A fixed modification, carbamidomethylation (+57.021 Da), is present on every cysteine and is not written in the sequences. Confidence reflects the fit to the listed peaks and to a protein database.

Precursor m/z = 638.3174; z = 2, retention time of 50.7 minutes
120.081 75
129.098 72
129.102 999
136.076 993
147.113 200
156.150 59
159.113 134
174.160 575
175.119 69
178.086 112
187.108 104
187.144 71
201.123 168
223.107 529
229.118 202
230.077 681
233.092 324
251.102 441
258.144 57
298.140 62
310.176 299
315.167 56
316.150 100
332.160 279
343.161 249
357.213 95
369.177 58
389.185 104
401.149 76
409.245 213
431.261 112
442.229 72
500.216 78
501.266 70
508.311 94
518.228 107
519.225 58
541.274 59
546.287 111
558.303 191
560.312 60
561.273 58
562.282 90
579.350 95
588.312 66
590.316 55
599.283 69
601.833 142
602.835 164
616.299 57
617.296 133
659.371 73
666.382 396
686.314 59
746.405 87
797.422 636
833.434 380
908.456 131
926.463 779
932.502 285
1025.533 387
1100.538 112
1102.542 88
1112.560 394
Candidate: YSVEMSAVVYK (confident, 99%)
Modifications: none; Molecular formula: C58H90N12O18S; Bond coverage: 10 of 10; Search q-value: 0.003; Observed mass: 1274.620 Da; Residues whose order the peaks leave open: none
Assignments: 147.113 [y1], 310.176 [y2], 409.245 [y3], 508.311 [y4], 579.350 [y5], 666.382 [y6], 797.422 [y7], 926.463 [y8], 1025.533 [y9], 1112.560 [y10], 251.102 [b2], 129.102 [y1-H2O], 908.456 [y8-H2O], 233.092 [b2-H2O], 332.160 [b3-H2O], 223.107 [a2], 159.113 [internal SV-CO], 187.108 [internal SV], 201.123 [internal VE-CO], 229.118 [internal VE], 258.144 [internal SAV], 298.140 [internal SVE-H2O], 316.150 [internal SVE], 357.213 [internal SAVV], 389.185 [internal MSAV], 136.076 [Y immonium]

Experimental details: The protease here was trypsin. The measurements were made on Q Exactive HF.